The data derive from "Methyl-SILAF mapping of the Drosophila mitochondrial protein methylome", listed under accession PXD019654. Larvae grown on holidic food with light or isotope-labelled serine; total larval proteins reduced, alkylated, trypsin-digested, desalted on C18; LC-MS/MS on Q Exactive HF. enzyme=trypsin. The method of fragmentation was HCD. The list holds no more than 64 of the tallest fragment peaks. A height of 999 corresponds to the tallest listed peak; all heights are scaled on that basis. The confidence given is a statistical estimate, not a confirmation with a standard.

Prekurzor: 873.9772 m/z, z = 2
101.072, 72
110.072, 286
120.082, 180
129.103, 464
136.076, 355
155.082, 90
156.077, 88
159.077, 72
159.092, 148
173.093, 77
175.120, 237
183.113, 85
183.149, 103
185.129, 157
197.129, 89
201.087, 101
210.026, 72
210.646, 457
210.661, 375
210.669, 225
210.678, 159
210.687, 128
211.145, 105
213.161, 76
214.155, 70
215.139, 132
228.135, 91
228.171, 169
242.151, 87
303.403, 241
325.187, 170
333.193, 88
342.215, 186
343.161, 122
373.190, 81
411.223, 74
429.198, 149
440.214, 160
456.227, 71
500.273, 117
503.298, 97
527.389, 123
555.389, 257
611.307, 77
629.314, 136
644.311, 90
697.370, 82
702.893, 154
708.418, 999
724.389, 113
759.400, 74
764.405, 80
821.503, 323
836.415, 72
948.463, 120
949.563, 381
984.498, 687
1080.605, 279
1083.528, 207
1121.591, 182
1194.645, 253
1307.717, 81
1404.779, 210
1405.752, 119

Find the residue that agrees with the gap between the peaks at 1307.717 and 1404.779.
The match is proline (P): gap 97.062, residue mass 97.053.

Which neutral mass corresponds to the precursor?
(m/z − 1.00728) × 2 = 1745.940 Da.

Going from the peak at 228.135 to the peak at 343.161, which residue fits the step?
The spacing of 115.026 matches aspartate (D), whose residue mass is 115.027.

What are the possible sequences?
INDPLNMQLPSHLVR
ID confidence: 99%

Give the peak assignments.
immonium Q (101.072); immonium H (110.072); y1+ (175.120); b2+ (228.135); internal PLN (325.187); b3+ (343.161); internal MQL (373.190); b4+ (440.214); internal PLNM (456.227); internal PLNMQL (697.370); y12++ (702.893); y6+ (708.418); y7+ (821.503); y8+ (949.563); y9+ (1080.605); y10+ (1194.645); y11+ (1307.717); y12+ (1404.779)

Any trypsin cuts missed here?
None present.